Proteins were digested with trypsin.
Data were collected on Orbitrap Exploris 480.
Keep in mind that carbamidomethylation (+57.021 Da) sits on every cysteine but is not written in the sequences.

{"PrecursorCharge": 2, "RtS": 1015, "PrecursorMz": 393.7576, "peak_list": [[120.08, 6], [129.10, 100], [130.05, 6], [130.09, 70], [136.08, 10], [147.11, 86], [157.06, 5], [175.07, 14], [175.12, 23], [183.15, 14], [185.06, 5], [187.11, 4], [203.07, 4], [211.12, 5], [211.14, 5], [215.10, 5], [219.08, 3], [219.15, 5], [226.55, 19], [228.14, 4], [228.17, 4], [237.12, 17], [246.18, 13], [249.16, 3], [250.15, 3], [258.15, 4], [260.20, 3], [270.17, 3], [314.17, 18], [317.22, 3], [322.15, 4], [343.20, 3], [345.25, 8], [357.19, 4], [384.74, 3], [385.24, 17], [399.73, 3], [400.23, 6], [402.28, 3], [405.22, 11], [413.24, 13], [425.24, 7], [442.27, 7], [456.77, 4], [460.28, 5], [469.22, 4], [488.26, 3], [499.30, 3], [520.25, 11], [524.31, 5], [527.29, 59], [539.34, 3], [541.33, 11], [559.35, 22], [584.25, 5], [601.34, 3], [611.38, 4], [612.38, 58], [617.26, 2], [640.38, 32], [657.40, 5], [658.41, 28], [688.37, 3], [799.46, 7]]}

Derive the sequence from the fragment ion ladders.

The uncharged mass of the precursor at m/z 393.7576 (2+) is 785.501 Da.

y series, C-terminal end first, starting from the mass of water plus a proton (19.018):
y1 147.11: +128.09 = K
y2 246.18: +99.07 = V
y3 345.25: +99.07 = V
y4 460.28: +115.03 = D
y5 559.35: +99.07 = V
y6 658.41: +99.06 = V
Subtracting the last y ion from MH+: 128.10 = K

b series, reading in from the N-terminus, initial value a proton (1.007):
b2 228.17: +227.16 = a gap, perhaps K + V
b4 442.27: +214.10 = a gap, perhaps D + V
b5 541.33: +99.06 = V
Last b -> MH+ - H2O (whole peptide): 227.17 = a gap, perhaps K + V

With a calculated mass of 785.501 Da, KVVDVVK is the matched peptide.

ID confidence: secure
Assigned peaks: {"129.10": "y1-H2O", "130.09": "y1-NH3", "147.11": "y1", "211.14": "b2-NH3", "228.17": "b2", "246.18": "y2", "314.17": "internal VVD", "345.25": "y3", "385.24": "prec-NH3²⁺", "413.24": "internal VVDV", "425.24": "b4-NH3", "442.27": "b4", "460.28": "y4", "524.31": "b5-NH3", "541.33": "b5", "559.35": "y5", "658.41": "y6"}
Likely interfering peptide: ARELGIK/2 at m/z 393.75, with b2 228.14, y2 260.20, y3 317.22, b3 357.19, b5 527.29, b6 640.38